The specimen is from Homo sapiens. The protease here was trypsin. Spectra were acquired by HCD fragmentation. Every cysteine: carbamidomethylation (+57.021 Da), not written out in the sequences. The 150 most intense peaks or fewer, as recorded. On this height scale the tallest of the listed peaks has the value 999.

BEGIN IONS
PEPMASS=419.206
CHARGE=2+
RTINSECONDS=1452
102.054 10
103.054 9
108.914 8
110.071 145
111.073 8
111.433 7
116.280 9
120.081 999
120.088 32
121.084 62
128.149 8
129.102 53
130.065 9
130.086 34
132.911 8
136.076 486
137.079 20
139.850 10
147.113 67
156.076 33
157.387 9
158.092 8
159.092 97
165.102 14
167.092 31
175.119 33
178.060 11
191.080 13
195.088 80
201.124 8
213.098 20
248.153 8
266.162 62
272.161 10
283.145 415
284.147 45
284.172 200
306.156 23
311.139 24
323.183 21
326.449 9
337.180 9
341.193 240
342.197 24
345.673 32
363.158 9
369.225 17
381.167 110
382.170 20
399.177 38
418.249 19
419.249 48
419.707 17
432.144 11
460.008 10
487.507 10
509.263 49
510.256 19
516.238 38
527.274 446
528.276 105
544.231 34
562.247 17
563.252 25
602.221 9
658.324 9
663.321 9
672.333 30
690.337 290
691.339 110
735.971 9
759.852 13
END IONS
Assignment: FYWGHK
Assignment confidence: 99%
Alternative assignments: nothing close
Chemical formula: C43H52N10O8
Intensity explained: 86%
Cleavages seen: 5 of 5
Residues whose order the peaks leave open: none
Fragment assignments:
* 110.07 = immonium H
* 111.07 = immonium H isotope
* 120.08 = immonium F
* 121.08 = immonium F isotope
* 129.10 = y(1)-H2O
* 130.09 = y(1)-NH3
* 136.08 = immonium Y
* 137.08 = immonium Y isotope
* 147.11 = y(1)
* 159.09 = immonium W
* 167.09 = internal-GH-CO
* 195.09 = internal-GH
* 266.16 = y(2)-H2O
* 283.15 = a(2)
* 284.15 = a(2) isotope
* 284.17 = y(2)
* 311.14 = b(2)
* 323.18 = y(3)-H2O
* 341.19 = y(3)
* 342.20 = y(3) isotope
* 345.67 = y(5)++
* 381.17 = internal-WGH
* 382.17 = internal-WGH isotope
* 509.26 = y(4)-H2O
* 527.27 = y(4)
* 528.28 = y(4) isotope
* 544.23 = internal-YWGH
* 690.34 = y(5)
* 691.34 = y(5) isotope